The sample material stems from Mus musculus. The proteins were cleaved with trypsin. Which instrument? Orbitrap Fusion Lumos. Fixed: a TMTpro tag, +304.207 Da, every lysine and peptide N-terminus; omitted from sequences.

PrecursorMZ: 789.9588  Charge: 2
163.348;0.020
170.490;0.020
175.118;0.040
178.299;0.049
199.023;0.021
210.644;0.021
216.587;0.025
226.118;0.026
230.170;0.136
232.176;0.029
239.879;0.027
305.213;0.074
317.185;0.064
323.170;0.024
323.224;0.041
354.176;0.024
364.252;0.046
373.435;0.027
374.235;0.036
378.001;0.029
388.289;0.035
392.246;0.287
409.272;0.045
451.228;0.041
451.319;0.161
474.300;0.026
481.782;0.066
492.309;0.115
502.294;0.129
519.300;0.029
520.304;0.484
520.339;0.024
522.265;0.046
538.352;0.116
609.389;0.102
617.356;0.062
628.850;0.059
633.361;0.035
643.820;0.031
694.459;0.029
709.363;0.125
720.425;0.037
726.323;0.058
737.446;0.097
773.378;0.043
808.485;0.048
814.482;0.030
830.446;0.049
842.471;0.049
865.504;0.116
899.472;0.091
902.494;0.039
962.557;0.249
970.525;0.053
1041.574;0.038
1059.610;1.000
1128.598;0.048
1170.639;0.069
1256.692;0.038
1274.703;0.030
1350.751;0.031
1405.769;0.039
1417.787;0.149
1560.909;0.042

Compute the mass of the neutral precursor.
The expression (m/z − 1.00728) × 2 evaluates to 1577.903 Da.

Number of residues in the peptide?
The peptide is 10 residues long.

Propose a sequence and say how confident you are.
SQPPGAQASK - 0.99

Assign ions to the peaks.
451.319: y1
538.352: y2
609.389: y3
737.446: y4
808.485: y5
865.504: y6
962.557: y7
481.782: y7²⁺
1059.610: y8
392.246: b1
520.304: b2
617.356: b3
842.471: b6
970.525: b7
1128.598: b9
520.339: y2-H2O
720.425: y4-NH3
1170.639: y9-NH3
502.294: b2-H2O
364.252: a1
492.309: a2
226.118: QP internal
323.170: QPP internal
354.176: PGAQ internal
451.228: PPGAQ internal
522.265: PPGAQA internal
305.213: tag ion

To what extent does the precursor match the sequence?
m/z (calc) = 789.9584; error = +0.5 ppm.

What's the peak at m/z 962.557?
m/z 962.557 corresponds to y7, i.e. the last 7 residues (PGAQASK), charge 1+.